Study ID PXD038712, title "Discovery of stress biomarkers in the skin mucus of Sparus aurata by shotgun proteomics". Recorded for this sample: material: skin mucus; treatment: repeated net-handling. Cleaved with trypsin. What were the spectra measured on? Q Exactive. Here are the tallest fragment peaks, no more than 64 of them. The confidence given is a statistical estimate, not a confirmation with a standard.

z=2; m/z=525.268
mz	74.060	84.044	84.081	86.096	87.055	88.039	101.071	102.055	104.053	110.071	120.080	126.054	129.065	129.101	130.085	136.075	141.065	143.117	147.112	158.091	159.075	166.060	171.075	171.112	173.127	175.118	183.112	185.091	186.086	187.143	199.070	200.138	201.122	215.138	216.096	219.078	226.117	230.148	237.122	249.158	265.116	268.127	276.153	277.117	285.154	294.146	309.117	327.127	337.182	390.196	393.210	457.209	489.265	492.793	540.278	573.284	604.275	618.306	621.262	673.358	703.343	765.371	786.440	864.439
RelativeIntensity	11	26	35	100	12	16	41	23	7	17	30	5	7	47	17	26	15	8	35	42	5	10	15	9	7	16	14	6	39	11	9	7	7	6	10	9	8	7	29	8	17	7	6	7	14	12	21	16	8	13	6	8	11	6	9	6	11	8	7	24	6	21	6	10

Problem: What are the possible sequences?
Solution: NAVFEVNEK (confidence 99%)

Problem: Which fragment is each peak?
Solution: y1 = 147.112, y2 = 276.153, y3 = 390.196, y4 = 489.265, y5 = 618.306, y6 = 765.371, y7 = 864.439, b2 = 186.086, b3 = 285.154, y1-H2O = 129.101, y1-NH3 = 130.085, b3-NH3 = 268.127, a1 = 87.055, a2 = 158.091, E-H2O immonium = 84.044, K-NH3 immonium = 84.081, E immonium = 102.055, F immonium = 120.080

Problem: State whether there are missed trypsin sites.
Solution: None present.

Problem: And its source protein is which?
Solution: Diaphanous related formin 1 (DIAPH1, A0A671UCZ0), residues 774 to 782.

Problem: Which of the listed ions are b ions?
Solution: b2 and b3.

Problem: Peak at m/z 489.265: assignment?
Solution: The ion y4 gives the peak at m/z 489.265; it corresponds to the last 4 residues (VNEK), charge 1+.